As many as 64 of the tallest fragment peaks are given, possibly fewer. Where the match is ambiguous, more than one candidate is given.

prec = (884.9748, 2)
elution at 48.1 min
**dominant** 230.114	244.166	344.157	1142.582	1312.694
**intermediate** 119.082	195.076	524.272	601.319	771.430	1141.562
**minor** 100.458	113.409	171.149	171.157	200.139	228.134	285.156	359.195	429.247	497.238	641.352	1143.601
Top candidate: TQNLGLEELGIELDPK, probability 90%
Elemental formula: C77H129N19O28 | Calculated monoisotopic mass: 1767.9254 Da | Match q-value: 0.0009 | Taxon: Mus musculus | Measured neutral mass: 1767.935 Da | Specificity: one end was not made by the enzyme
Explained peaks:
- 244.166: y2
- 359.195: y3
- 601.319: y5
- 771.430: y7
- 1142.582: y10
- 1312.694: y12
- 230.114: b2
- 344.157: b3
- 497.238: b5-17
- 200.139: internal NL-28
- 228.134: internal NL
- 285.156: internal NLG

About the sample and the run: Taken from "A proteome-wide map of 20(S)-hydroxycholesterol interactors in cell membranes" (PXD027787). Species of origin: Mus musculus. Experimental condition: strain: NIH3T3; material: cell lysate; extract: biotinylated 20(S)-hydroxycholesterol probe pulldown. Proteins were proteolysed with trypsin. The fragmentation method was HCD.